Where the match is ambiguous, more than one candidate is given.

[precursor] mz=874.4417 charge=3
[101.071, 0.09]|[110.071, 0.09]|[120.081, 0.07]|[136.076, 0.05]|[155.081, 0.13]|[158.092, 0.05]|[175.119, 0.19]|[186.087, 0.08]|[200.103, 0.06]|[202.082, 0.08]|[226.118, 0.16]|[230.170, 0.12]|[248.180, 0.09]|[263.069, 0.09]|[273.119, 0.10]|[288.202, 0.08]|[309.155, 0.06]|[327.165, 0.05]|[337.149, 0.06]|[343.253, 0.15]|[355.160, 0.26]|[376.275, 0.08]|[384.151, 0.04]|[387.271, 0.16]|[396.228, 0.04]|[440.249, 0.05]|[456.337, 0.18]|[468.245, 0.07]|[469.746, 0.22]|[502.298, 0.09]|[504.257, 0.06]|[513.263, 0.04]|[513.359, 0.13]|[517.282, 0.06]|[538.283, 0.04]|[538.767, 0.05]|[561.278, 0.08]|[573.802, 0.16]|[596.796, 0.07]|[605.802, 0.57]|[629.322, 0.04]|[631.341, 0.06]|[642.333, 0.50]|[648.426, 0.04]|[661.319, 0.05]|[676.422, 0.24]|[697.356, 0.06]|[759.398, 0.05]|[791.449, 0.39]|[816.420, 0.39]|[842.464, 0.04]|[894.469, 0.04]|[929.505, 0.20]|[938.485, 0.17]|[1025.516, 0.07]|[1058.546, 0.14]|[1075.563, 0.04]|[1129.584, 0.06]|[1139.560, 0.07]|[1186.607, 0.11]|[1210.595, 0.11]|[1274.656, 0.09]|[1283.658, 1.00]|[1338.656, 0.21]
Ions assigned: 101.07 -> imm. Q; 136.08 -> imm. Y; 155.08 -> internal PG; 158.09 -> y1-17; 175.12 -> y1; 186.09 -> internal NA; 200.10 -> internal AQ; 202.08 -> internal SN; 226.12 -> internal QP; 230.17 -> cleaved tag; 263.07 -> internal DM[+15.9949]; 273.12 -> internal SNA; 288.20 -> y2; 343.25 -> b1; 355.16 -> internal PGAE; 387.27 -> y3; 456.34 -> b2; 468.25 -> internal PGAEL; 502.30 -> y4; 513.36 -> b3; 631.34 -> y5; 642.33 -> y12(2+); 648.43 -> a4; 676.42 -> b4; 697.36 -> y13-18(2+); 759.40 -> y6; 791.45 -> b5; 816.42 -> y7; 929.51 -> y8; 938.49 -> b6; 1025.52 -> b7; 1058.55 -> y9; 1075.56 -> b8-64; 1129.58 -> y10; 1139.56 -> b8; 1186.61 -> y11; 1210.60 -> b9; 1274.66 -> b10-64; 1283.66 -> y12; 1338.66 -> b10
Best match: [+229.1629]-LLGYDM[+15.9949]SNAQPGAELGQEDVLR
Conf.: firm
Molecular formula: C109[13C]4H182N29[15N]O39S; Bond coverage: 21 of 21; Protein's organism: Oceanidesulfovibrio marinus; Residues whose order the peaks leave open: none

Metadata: Sample source (organism): Oceanidesulfovibrio marinus. Sample conditions: run type: fraction series; strain: CS1; material: cells. Digested with trypsin. The instrument was Q Exactive Plus, and the fragmentation method was HCD.